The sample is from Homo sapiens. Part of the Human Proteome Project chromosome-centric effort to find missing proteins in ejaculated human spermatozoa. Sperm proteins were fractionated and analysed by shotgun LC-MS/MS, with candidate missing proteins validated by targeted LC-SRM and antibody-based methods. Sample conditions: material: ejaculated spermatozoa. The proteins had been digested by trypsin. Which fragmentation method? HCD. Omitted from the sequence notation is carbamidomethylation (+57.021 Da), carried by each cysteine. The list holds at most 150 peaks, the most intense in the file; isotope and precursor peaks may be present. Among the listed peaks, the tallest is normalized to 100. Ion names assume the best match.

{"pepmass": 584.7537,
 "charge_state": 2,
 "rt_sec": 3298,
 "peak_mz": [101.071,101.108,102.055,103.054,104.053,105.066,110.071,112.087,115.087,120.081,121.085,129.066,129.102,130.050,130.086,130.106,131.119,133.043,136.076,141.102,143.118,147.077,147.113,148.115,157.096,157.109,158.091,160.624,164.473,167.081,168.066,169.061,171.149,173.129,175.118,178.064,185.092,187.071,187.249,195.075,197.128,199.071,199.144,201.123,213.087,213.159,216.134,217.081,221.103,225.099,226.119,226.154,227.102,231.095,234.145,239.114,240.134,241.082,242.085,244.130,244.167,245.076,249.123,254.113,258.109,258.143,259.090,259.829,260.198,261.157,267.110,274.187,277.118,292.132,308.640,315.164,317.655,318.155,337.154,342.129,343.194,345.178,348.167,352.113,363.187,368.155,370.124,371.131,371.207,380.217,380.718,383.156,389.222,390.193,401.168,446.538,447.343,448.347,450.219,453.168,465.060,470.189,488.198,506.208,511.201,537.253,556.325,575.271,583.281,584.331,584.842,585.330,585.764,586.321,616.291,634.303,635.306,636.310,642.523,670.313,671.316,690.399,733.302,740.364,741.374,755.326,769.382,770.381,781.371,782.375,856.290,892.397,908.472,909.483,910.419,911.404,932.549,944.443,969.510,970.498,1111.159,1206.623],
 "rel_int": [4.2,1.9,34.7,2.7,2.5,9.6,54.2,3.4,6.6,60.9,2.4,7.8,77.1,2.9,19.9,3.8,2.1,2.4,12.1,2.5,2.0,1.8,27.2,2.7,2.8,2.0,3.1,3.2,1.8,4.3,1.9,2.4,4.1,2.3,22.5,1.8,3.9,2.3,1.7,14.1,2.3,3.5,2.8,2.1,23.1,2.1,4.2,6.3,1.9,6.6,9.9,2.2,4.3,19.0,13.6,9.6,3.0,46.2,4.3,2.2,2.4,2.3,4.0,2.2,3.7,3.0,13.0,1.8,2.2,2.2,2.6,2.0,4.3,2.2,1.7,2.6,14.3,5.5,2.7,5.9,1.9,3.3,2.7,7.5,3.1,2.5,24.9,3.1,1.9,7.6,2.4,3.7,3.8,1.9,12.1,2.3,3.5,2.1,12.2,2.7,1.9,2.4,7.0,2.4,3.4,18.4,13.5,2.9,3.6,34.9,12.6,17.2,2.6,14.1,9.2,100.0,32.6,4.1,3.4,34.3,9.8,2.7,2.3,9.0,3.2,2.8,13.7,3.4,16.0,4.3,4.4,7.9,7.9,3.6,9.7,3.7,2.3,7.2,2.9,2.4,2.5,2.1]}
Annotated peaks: y1 +K (147.113), y2 +S (234.145), y3 +E (363.187), y4 +S (450.219), y5 +S (537.253), y6 +P (634.303), y6 2+ (317.655), y7 +F (781.371), y8 +E (910.419), b2 +EE (259.090), y1-H2O (129.102), y1-NH3 (130.086), y2-H2O (216.134), y3-H2O (345.178), y6-H2O (616.291), y8-H2O (892.397), b2-H2O (241.082), b3-H2O (370.124), a1 (102.055), a2 (231.095), internal PS-CO (157.096), internal PS-H2O (167.081), internal PS (185.092), internal SE-H2O (199.071), internal SE (217.081), internal EF-CO (249.123), internal EF (277.118), internal PSSE (401.168), internal PSSES (488.198), imm(K) (101.108), imm(F) (120.081), imm(F) isotope (121.085), y1-H2O isotope (130.106), y1 isotope (148.115), b2-H2O isotope (242.085), y6 2+ isotope (318.155), b3-H2O isotope (371.131), y6 isotope (635.306), y6 2nd isotope (636.310), y7 isotope (782.375)
Peptide call: EEEFPSSESK, 99%
Formula: C49H73N11O22 | Calculated mass: 1167.4932 Da | From protein: Disintegrin and metalloproteinase domain-containing protein 32 (ADAM32, Q8TC27) | Protein positions: 714-723 | Species: Homo sapiens | Observed mass: 1167.493 Da | Order not shown by the fragments: none